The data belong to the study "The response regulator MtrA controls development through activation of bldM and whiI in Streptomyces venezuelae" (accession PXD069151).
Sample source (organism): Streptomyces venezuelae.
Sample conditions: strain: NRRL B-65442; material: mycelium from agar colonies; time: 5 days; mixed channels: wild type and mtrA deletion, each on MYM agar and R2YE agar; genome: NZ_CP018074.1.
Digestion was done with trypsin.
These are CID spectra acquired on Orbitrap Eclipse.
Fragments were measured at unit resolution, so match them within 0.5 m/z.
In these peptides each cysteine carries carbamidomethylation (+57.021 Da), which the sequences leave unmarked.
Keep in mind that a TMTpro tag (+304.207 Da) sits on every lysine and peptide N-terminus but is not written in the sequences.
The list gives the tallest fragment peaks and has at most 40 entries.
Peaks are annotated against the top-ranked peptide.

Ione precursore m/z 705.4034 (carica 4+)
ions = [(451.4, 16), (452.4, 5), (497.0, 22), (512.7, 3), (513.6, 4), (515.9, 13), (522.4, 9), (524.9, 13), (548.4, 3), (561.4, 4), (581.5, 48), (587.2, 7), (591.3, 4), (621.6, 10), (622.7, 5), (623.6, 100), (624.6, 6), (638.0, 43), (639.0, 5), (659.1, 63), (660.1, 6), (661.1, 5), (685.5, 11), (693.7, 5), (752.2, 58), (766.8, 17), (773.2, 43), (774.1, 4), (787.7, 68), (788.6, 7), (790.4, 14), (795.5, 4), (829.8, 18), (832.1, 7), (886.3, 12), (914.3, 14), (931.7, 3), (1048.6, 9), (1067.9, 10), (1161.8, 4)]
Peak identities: y1 (451.4), y1 iso1 (452.4), y6²⁺ (497.0), y12³⁺ (515.9), y2 (522.4), b7²⁺ (524.9), b8²⁺ (581.5), y14³⁺ (591.3), y9²⁺ (623.6), b9²⁺ (638.0), y10²⁺ (659.1), y3 (685.5), b11²⁺ (752.2), y12²⁺ (773.2), b12²⁺ (787.7), y13²⁺ (829.8), y14²⁺ (886.3), b15²⁺ (914.3), b7 (1048.6), b18²⁺ (1067.9), b8 (1161.8)
Shortlist:
* EIGDETVLLEVAPGVHAVYAK (99%)
Calculated monoisotopic mass: 2817.5773 Da
Error: +2.5 ppm
Matched intensity: 83%
Bonds covered: 9 of 20
From protein: Preprotein translocase subunit YajC (yajC, A0A5P2AY93)
Protein positions: 55-75
Taxon: Streptomyces venezuelae
Measured neutral mass: 2817.584 Da